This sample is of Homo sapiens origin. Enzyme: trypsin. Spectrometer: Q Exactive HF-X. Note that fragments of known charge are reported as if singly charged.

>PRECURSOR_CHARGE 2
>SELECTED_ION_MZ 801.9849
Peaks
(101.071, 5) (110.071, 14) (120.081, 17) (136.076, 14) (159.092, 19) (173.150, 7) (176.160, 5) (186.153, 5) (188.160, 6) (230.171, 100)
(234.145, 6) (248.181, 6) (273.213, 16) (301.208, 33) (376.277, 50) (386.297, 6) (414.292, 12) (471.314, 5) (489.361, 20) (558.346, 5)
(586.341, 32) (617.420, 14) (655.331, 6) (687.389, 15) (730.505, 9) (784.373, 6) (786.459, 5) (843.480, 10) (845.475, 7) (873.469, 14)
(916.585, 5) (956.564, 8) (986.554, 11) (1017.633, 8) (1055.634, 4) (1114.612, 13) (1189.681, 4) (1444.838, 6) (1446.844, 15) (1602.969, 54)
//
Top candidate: (tmt)-ALGDTWLQIK(tmt)
Match confidence: secure
Molecular formula: C69[13C]8H125N15[15N]2O19
Bond coverage: 9 of 9
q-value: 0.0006
Organism: Homo sapiens
Neutral mass: 1601.955 Da
Interpreted peaks: 101.071 [imm(Q)], 159.092 [imm(W)], 230.171 [whole tag], 273.213 [a(1)], 301.208 [b(1)], 376.277 [y(1)], 386.297 [a(2)], 414.292 [b(2)], 471.314 [b(3)], 489.361 [y(2)], 558.346 [a(4)], 586.341 [b(4)], 617.420 [y(3)], 687.389 [b(5)], 730.505 [y(4)], 845.475 [a(6)], 873.469 [b(6)], 916.585 [y(5)], 986.554 [b(7)], 1017.633 [y(6)], 1114.612 [b(8)], 1189.681 [y(8)], 1602.969 [p]